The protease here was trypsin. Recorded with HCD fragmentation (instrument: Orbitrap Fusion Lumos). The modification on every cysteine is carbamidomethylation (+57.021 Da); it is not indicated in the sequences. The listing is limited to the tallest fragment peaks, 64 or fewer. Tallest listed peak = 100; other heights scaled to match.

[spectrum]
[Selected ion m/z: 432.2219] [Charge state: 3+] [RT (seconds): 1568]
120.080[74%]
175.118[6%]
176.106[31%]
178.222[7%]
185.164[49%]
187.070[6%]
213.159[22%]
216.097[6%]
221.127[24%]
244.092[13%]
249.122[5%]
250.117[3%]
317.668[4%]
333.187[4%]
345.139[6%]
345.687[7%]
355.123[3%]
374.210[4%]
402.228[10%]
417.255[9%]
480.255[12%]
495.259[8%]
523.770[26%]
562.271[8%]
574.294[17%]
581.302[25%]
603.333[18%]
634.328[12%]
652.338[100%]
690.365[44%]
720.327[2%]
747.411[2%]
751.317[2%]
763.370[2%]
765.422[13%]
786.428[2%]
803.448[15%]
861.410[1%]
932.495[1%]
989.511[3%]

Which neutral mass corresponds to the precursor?
The neutral mass is 1293.644 Da, from (m/z − 1.00728) × 3.

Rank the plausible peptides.
FTGGELSWNRK (confidence 99%)

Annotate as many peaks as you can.
120.080 -> Imm-F, 690.365 -> y_5, 523.770 -> y_9++, 221.127 -> a_2, 603.333 -> y_4, 574.294 -> y_10++, 803.448 -> y_6, 244.092 -> GGE internal, 402.228 -> y_6++, 417.255 -> y_3, 495.259 -> y_8++, 345.687 -> y_5++, 187.070 -> GE internal, 345.139 -> TGGE internal, 216.097 -> TGG internal, 249.122 -> b_2, 989.511 -> y_8, 786.428 -> y_6-NH3, 932.495 -> y_7

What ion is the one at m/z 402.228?
The peak at m/z 402.228 is assigned to y_6++, which represents the last 6 residues (LSWNRK), charge 2+.